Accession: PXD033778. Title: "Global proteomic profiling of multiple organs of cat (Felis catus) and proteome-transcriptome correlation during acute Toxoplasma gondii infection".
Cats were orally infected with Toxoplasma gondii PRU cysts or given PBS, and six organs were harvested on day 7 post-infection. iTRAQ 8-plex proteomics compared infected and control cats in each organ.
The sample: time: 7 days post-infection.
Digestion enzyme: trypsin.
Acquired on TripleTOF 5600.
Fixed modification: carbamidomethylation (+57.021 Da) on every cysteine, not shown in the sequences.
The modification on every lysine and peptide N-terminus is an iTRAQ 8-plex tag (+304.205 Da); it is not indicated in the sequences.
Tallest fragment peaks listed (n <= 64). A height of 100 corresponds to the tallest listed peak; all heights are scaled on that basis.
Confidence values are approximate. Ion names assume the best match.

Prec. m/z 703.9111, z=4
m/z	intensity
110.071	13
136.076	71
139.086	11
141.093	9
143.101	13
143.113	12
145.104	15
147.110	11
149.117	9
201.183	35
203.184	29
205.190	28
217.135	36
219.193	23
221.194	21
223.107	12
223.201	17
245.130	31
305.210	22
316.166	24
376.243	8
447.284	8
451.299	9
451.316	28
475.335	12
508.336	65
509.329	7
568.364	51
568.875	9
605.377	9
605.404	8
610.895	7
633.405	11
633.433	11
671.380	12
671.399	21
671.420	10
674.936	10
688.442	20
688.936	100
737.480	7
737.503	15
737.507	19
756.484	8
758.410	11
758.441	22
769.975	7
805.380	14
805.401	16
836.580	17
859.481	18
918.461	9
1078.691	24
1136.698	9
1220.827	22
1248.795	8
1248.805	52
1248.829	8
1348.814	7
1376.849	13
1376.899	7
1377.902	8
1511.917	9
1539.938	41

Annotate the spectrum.
451.316 = y1 +K, 508.336 = y2 +G, 671.399 = y3 +Y, 758.441 = y4 +S, 859.481 = y5 +T, 737.507 = b1 +K, 836.580 = b2 +V, 475.335 = b3²⁺ +L, 1078.691 = b4 +E, 568.364 = b5²⁺ +G, 1248.805 = b6 +L, 1376.849 = b7 +Q, 688.936 = b7²⁺, 1539.938 = b8 +Y, 316.166 = int PFA, 136.076 = immonium Y, 305.210 = tag ion

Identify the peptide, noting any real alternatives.
KVLEGLQYPFAVTSYGK, probability 0.99

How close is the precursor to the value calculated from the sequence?
The deviation from the calculated m/z of 703.9148 is -5.3 ppm.

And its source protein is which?
Nidogen 1 (NID1, A0ABI7YTU5), residues 1142 to 1158.